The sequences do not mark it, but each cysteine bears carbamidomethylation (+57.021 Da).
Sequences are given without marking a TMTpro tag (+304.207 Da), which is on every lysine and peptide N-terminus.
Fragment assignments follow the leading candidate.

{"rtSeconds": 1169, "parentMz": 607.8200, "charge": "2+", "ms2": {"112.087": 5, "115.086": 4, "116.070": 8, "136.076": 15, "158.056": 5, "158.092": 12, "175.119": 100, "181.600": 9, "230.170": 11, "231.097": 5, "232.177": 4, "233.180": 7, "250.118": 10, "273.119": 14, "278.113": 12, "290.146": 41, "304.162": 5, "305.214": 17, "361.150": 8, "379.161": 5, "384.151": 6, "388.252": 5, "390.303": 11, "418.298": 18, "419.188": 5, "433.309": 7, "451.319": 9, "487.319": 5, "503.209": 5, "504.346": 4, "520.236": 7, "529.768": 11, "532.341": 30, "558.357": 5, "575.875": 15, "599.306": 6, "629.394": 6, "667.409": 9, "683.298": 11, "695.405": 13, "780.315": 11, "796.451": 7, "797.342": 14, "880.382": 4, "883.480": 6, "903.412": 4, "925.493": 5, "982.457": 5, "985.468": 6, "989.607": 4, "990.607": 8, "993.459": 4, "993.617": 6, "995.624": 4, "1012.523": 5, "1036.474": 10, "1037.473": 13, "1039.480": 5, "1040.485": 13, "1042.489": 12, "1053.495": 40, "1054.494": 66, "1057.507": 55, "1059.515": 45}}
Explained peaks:
112.09 → imm R-17
136.08 → imm Y
158.09 → y1-17
175.12 → y1
231.10 → int. TE
250.12 → int. NY-28
273.12 → y2-17
278.11 → int. NY
290.15 → y2
305.21 → tag ion
361.15 → int. NYT-18
379.16 → int. NYT
390.30 → a1
418.30 → b1
419.19 → y3
503.21 → y4-17
504.35 → a2
520.24 → y4
532.34 → b2
599.31 → precursor-17^2+
667.41 → a3
683.30 → y5
695.41 → b3
780.32 → y6-17
796.45 → b4
797.34 → y6
925.49 → b5
Suggested sequence: INYTEDR
Assignment confidence: confident, 99%
Modifications: only the fixed ones | Calculated monoisotopic mass: 1213.6264 Da | Mass error: -0.7 ppm | Explained intensity: 48% | Source protein: Glucose-6-phosphate isomerase (Gpi1, B2RXT5) | Protein positions: 90-96 | Species: Mus musculus | Precursor neutral mass: 1213.625 Da | Stretches of unproven order: none

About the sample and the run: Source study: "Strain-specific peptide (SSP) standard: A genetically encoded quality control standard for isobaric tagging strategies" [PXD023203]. Species sampled: Mus musculus. Conditions of this sample: material: liver; mixed channels: liver from 8 mouse strains (129S1/SvImJ, A/J, C57BL/6J, CAST/EiJ, NOD/ShiLtJ, NZO/HlLtJ, PWK/PhJ, WSB/EiJ). The protein sample was treated with trypsin for digestion. The peptide ions were fragmented by HCD; the mass spectrometer was Orbitrap Eclipse.